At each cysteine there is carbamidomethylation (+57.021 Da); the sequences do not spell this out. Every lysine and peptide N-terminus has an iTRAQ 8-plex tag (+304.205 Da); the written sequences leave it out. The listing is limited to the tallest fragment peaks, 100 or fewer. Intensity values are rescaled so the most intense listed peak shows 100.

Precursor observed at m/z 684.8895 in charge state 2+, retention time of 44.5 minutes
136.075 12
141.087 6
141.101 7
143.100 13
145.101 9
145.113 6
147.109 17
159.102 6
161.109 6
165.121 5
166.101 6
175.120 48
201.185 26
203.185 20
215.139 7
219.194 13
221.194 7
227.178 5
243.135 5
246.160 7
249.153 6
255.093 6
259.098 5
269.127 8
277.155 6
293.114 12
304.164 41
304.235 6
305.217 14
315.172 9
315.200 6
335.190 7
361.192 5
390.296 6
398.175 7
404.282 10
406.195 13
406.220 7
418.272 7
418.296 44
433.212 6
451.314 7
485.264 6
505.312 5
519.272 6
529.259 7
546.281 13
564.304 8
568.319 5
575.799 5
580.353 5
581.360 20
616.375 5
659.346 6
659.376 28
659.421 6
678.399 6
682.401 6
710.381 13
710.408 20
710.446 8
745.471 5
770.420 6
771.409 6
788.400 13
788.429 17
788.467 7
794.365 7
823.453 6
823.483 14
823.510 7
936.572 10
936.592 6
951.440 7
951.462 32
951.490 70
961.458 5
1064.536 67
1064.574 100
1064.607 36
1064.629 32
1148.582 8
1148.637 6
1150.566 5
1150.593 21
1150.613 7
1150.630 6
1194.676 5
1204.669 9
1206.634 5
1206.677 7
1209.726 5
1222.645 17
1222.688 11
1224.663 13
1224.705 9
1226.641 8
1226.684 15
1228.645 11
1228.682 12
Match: LYEILEER
Confidence: high, 99%
Molecular formula: C55[13C]7H101N14[15N]O19; Theoretical neutral mass: 1367.7603 Da; Explained intensity: 31%; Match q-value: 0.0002; Protein's organism: Felis catus
Identified fragments:
m/z 136.075: imm. Y
m/z 175.120: y1
m/z 304.164: y2
m/z 305.217: intact tag
m/z 390.296: a1
m/z 418.296: b1
m/z 433.212: y3
m/z 485.264: internal EILE
m/z 529.259: y4-NH3
m/z 546.281: y4
m/z 581.360: b2
m/z 659.376: y5
m/z 682.401: a3
m/z 710.408: b3
m/z 770.420: y6-H2O
m/z 788.429: y6
m/z 823.483: b4
m/z 936.572: b5
m/z 951.490: y7
m/z 1194.676: b7

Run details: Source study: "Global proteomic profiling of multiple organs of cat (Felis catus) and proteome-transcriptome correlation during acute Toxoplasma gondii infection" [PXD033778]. Material from Felis catus was analysed. Sample details: time: 7 days post-infection. Cleavage enzyme: trypsin. Measurements were performed with TripleTOF 5600 as the instrument.